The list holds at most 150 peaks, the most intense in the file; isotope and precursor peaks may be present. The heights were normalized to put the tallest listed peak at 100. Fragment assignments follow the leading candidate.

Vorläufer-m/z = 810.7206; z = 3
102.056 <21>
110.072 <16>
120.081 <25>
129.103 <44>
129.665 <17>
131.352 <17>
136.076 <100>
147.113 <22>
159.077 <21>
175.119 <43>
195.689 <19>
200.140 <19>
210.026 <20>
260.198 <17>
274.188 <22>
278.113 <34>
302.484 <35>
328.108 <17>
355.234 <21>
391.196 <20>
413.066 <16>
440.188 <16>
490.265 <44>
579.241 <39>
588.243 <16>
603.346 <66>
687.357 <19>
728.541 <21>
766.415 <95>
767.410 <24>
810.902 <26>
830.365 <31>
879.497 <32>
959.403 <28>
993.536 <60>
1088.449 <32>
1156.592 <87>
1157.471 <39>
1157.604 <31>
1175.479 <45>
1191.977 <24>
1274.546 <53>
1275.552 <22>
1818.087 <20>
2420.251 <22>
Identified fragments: Imm-Y (136.076); y6 (766.415); y9 (1156.592); y5 (603.346); y8 (993.536); b11 (1274.546); b10 (1175.479); y4 (490.265); y1 (175.119); b10-H2O++ (579.241); b10-H2O (1157.471); int(YN) (278.113); y7 (879.497); b9 (1088.449); y9 iso1 (1157.604); b7 (830.365); b8 (959.403); b11 iso1 (1275.552); y2 (274.188); Imm-E (102.056); b2 (159.077); int(YNL) (391.196); b10++ (588.243)
Candidate sequences:
1. SAEREEQEESVYNLYISEVR: 99%
PTMs: none
Chemical formula: C103H160N28O40
Theoretical neutral mass: 2429.1347 Da
Precursor error: +2.2 ppm
Cleavages seen: 13 of 19
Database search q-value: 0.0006
Source protein: Dystonin (DST, Q03001)
Protein's organism: Homo sapiens
Observed mass: 2429.140 Da
Residues whose order the peaks leave open: S1-A2, E3-Q7, S17-E18

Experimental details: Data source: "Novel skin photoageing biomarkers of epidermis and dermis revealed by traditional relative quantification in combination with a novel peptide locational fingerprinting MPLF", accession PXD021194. Sample source (organism): Homo sapiens. Experimental condition: material: skin epidermis. The digest was prepared with trypsin. These are HCD spectra acquired on Q Exactive.